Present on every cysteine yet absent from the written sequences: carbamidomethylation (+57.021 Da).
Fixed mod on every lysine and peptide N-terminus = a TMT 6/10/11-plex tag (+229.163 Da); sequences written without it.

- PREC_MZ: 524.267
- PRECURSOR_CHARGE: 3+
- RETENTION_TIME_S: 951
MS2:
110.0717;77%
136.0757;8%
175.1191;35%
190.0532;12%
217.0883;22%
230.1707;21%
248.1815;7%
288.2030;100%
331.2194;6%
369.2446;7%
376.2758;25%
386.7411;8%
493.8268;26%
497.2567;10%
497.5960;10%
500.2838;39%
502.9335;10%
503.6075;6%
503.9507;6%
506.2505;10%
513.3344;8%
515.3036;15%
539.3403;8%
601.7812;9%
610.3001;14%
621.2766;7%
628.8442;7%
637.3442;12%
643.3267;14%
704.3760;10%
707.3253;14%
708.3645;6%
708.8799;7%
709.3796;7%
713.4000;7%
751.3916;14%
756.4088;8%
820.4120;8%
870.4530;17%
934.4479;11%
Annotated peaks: imm. H (110.0717); y1 (175.1191); whole tag (230.1707); y2 (288.2030); a1 (331.2194); y4 (500.2838); parent-CH4SO+++ (502.9335); b2 (506.2505); y5 (637.3442); b4-CH4SO (643.3267); b4 (707.3253); y6 (751.3916); b5-CH4SO (756.4088); b5 (820.4120); b6-CH4SO (870.4530); b6 (934.4479)
Top hit: EM[Oxidation]SNINHPDIR
Match probability: 0.99
Formula: C62[13C]4H108N19[15N]O22S | Explained intensity: 61% | Order not fixed by the main ion series: E1-M2, S3-N4, P8-D9

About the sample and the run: Derived from Rattus norvegicus. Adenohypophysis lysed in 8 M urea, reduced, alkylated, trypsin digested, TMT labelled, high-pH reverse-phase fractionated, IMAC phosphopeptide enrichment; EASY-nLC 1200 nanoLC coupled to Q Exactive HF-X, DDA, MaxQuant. Conditions of this sample: material: adenohypophysis; multiplexed conditions: negative control and GnRH (gonadorelin) treated. The peptides come from proteins digested with trypsin. Note that fragmentation was by HCD.